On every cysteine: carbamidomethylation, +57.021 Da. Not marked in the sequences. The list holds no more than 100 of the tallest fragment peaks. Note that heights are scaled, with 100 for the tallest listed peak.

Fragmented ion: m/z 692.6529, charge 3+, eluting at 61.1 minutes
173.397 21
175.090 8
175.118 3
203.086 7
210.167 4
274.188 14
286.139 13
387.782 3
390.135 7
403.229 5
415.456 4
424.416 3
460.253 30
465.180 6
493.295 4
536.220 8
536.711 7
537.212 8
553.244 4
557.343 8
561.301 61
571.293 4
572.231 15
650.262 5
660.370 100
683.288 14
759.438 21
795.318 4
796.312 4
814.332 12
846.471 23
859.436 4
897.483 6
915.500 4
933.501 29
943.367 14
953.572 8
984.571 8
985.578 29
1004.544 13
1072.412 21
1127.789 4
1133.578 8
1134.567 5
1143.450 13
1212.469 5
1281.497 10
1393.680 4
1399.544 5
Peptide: MAFDAFMEEASSVVTGEVR
Posterior probability: 99%
Chemical formula: C89H138N22O31S2
Monoisotopic mass: 2074.9340 Da
Mass error: +1.4 ppm
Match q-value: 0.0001
Protein match: Argininosuccinate synthase (argG, A0A0D8FSV4)
Residues: 318-336
Stretches of unproven order: M1-A2, F3-D4
Peak assignments:
a2 175.090
y1 175.118
b2 203.086
y2 274.188
GEV internal 286.139
MEE internal 390.135
y3 403.229
y4 460.253
b4 465.180
b5 536.220
y5 561.301
y6 660.370
b6 683.288
y7 759.438
b7-H2O 796.312
b7 814.332
y8 846.471
y9-H2O 915.500
y9 933.501
b8 943.367
y10 1004.544
b9 1072.412
y11 1133.578
b10 1143.450
b11-H2O 1212.469
y13 1393.680

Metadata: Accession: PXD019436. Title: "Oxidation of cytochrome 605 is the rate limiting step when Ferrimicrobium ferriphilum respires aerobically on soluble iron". Taxon: Ferrimicrobium acidiphilum DSM 19497. Sample conditions: run type: fraction series; strain: DSM 19497; material: cells; fraction: basic reverse phase fraction 12. Proteins were cut into peptides with trypsin. Setup: Orbitrap Fusion, HCD.